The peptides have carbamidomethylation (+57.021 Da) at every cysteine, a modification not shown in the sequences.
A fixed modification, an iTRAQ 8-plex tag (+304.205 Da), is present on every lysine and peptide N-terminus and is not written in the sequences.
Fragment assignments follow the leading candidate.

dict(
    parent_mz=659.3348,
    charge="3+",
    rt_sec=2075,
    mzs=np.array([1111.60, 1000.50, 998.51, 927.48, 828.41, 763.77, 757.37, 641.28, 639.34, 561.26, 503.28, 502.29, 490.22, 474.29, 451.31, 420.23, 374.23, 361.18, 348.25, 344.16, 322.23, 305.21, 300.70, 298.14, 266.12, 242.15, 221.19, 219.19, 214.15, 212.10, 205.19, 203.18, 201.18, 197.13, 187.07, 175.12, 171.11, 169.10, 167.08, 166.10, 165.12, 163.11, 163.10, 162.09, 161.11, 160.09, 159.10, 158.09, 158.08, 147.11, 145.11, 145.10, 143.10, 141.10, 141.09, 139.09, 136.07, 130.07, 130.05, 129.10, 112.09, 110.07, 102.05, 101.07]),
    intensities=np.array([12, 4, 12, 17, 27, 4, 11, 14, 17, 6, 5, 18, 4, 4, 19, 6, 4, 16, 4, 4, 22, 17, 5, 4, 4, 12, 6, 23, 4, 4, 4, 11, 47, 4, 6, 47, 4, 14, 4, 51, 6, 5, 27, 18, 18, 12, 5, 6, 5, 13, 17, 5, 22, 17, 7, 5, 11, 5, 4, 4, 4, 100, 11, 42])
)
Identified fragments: 101.07 (Imm-Q) | 102.05 (Imm-E) | 110.07 (Imm-H) | 112.09 (Imm-R-17) | 158.09 (y_1-17) | 175.12 (y_1) | 242.15 (internal-AVA) | 298.14 (internal-PAE) | 305.21 (intact tag) | 344.16 (y_3-17) | 361.18 (y_3) | 490.22 (y_4) | 502.29 (b_2-98) | 561.26 (y_5) | 639.34 (b_3-98) | 641.28 (y_6-17) | 757.37 (y_7) | 828.41 (y_8) | 927.48 (y_9) | 998.51 (y_10) | 1111.60 (y_11)
Proposed peptide: S[Phospho]QHQLAVAVPAEGER 99%
Mods: phosphorylation on S1; Elemental formula: C74[13C]7H135N25[15N]O29P; Measured neutral mass: 1974.983 Da; Order taken from the database: S1-Q4, V9-P10, G13-E14

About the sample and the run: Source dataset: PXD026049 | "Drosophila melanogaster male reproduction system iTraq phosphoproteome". The biological source of the sample is Drosophila melanogaster. The sample: material: male reproductive system (testis, accessory gland, ejaculatory duct, ejaculatory bulb); extract: TiO2 phosphopeptide enrichment; mixed conditions: Wolbachia wMel-infected and uninfected males, 3 replicates each. Digestion: trypsin. MS instrument: Q Exactive HF | fragmentation: HCD.